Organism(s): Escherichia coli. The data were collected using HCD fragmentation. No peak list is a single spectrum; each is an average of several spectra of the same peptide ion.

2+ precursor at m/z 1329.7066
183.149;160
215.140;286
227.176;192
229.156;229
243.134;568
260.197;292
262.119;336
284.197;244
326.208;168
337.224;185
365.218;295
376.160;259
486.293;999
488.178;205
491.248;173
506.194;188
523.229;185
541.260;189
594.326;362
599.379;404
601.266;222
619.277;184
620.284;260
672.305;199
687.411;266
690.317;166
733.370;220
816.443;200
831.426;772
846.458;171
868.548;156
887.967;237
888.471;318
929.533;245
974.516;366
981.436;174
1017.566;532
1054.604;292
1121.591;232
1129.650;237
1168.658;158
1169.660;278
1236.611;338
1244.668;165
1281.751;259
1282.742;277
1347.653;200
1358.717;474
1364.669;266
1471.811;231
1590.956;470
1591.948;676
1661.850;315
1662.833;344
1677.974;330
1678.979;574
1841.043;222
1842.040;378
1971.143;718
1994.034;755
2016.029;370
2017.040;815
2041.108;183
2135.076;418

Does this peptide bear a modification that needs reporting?
None.

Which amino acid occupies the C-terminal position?
K (lysine).

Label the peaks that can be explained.
260.20 y2 | 486.29 y4 | 599.38 y5 | 868.55 y8 | 1054.60 y10 | 1168.66 y11 | 1281.75 y12 | 1590.96 y15 | 1677.97 y16 | 1841.04 y17 | 506.19 b5 | 619.28 b6 | 690.32 b7 | 981.44 b9 | 1661.85 b16 | 488.18 b5-H2O | 601.27 b6-H2O | 672.31 b7-H2O | 1282.74 y12 isotope | 1591.95 y15 isotope | 1662.83 b16 isotope | 1678.98 y16 isotope | 1842.04 y17 isotope

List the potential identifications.
SASEMLAQYSPLVLNGEGLVLPELK
Chance of being right: 0.99

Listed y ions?
y2, y4, y5, y8, y10, y11, y12, y15, y16 and y17.

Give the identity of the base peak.
At m/z 486.293 the ion is y4, which denotes the last 4 residues (PELK), charge 1+.

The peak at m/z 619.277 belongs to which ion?
The peak at m/z 619.277 is the ion b6, which here means the first 6 residues (SASEML), charge 1+.